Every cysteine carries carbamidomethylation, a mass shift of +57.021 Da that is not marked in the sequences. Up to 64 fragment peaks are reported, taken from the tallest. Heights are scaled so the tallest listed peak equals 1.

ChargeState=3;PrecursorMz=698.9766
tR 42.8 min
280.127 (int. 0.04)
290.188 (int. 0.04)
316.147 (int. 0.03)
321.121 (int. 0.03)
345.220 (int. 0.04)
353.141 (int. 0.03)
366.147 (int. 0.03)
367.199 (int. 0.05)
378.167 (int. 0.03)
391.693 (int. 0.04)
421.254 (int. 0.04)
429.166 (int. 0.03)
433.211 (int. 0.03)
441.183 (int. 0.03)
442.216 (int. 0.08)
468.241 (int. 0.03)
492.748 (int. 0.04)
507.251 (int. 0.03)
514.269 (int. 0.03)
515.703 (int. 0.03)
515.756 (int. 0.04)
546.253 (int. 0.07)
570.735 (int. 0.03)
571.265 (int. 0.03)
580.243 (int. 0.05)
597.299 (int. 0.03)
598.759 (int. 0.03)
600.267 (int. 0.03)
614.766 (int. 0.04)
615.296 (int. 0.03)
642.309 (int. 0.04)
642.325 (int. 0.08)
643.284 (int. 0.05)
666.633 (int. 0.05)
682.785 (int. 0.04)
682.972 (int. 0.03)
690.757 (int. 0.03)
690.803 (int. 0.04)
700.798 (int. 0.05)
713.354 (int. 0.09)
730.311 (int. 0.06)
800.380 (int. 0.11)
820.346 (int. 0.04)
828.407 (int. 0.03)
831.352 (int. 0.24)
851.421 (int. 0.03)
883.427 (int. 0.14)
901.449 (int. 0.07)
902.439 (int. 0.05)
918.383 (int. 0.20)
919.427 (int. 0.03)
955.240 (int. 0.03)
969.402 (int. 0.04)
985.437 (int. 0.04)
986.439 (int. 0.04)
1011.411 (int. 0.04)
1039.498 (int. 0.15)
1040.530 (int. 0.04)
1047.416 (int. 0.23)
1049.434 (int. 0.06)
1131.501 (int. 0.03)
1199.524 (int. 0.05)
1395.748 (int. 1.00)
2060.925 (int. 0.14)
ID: RIDAGEASTFESTDM[Oxidation]TGYK
Confidence: 99%
Lower-ranked matches: none close
Formula: C87H135N23O35S
Calculated monoisotopic mass: 2093.9212 Da
Intensity explained: 36%
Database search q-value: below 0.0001
Protein: Susd and RagB outer membrane lipoprotein (SAMN05444388_10227, A0A1M5IBB6)
Location: 193-211
Protein's organism: Flavobacterium johnsoniae
Residues whose order the peaks leave open: R1-A4, G5-E6, D14-M15, G17-K19
Peak labels: 831.352 (y7); 1047.416 (y9); 918.383 (y8); 883.427 (b9-H2O); 800.380 (b8); 713.354 (b7); 642.325 (b6); 442.216 (b9-H2O^2+); 901.449 (b9); 730.311 (y6); 367.199 (y3); 391.693 (b8-H2O^2+); 515.756 (b10-H2O^2+); 820.346 (y15^2+); 682.785 (y12-H2O^2+); 515.703 (y9-NH3^2+); 468.241 (y4); 378.167 (TFE internal)

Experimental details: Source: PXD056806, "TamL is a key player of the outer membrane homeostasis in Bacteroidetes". The sample was sourced from Flavobacterium johnsoniae. Sample conditions: medium: CYE medium. Proteins were subjected to digestion with trypsin. The instrument in this experiment was timsTOF Pro.